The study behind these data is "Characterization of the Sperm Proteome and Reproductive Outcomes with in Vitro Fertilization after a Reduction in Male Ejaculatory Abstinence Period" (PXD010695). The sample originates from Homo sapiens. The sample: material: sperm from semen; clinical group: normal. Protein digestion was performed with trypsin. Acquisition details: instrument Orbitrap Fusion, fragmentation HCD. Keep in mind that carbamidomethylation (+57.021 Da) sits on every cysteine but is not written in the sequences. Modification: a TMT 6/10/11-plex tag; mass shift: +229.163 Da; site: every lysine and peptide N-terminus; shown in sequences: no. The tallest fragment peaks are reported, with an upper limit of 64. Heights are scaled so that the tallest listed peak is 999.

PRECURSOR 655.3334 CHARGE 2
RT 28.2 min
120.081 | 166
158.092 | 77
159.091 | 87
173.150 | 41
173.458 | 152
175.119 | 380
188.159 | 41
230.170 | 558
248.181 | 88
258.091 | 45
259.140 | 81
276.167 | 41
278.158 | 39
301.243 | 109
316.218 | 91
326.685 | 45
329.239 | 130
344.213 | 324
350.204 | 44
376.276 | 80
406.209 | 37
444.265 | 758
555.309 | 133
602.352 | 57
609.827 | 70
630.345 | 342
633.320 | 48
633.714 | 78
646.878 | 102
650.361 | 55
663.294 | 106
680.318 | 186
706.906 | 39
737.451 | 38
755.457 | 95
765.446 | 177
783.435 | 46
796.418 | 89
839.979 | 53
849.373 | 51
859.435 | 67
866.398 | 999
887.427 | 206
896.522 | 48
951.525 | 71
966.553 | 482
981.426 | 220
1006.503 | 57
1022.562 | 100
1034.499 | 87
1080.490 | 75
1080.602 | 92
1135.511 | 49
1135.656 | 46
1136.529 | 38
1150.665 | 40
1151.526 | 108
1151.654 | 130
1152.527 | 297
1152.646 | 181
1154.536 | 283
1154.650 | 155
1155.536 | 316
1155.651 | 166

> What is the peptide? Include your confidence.
VDWPCFTR
Chance of being right: 99%

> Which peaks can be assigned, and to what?
y1 +R: 175.12
y2 +T: 276.17
y5 +PCF: 680.32
y6 +W: 866.40
y7 +D: 981.43
b1 +V: 329.24
b2 +D: 444.27
b3 +W: 630.35
b5 +PC: 887.43
b6 +F: 1034.50
y1-NH3: 158.09
y2-NH3: 259.14
y3-NH3: 406.21
y5-NH3: 663.29
y6-NH3: 849.37
a1: 301.24
a3: 602.35
a5: 859.44
a6: 1006.50
internal-PC: 258.09
imm. F: 120.08
imm. W: 159.09
cleaved tag: 230.17
Probable co-eluting peptide: NPNPLWALR, charge 2, m/z 655.38; its peaks: b3 555.31, y6 755.46, b5 765.45, b6 951.53, y8 966.55, b7 1022.56